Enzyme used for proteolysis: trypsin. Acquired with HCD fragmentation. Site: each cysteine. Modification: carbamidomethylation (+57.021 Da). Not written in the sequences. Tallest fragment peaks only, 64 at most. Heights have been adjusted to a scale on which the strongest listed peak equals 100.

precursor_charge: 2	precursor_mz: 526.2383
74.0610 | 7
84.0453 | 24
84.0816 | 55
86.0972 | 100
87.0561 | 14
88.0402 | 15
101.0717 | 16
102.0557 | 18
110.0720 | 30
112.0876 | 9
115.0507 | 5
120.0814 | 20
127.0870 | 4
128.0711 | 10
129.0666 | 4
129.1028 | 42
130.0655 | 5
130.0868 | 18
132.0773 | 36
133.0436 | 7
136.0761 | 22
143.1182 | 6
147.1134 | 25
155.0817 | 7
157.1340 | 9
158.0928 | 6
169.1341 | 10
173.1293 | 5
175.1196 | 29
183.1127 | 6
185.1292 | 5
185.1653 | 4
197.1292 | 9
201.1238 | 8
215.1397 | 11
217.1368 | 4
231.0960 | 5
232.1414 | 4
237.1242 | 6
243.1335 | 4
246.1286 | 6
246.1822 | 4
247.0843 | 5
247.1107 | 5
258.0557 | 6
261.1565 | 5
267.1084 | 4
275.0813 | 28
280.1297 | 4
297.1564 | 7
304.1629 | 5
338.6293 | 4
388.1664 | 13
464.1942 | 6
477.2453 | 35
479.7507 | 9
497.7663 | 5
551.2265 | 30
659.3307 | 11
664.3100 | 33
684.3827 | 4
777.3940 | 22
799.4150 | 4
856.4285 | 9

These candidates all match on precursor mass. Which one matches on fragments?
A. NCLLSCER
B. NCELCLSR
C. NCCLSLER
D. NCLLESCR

A. Compare the matched b and y ions: 8 for A, 3 for B, 4 for C and 6 for D.

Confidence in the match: 99%
Fragment annotation: imm E-H2O (84.0453), imm L/I (86.0972), a(1) (87.0561), imm E (102.0557), imm R-NH3 (112.0876), imm C(cam) (133.0436), y(1)-NH3 (158.0928), y(1) (175.1196), a(2) (247.0843), b(2)-NH3 (258.0557), y(4)-H2O++ (267.1084), b(2) (275.0813), y(2) (304.1629), b(3) (388.1664), y(3) (464.1942), y(4) (551.2265), y(5) (664.3100), y(6) (777.3940)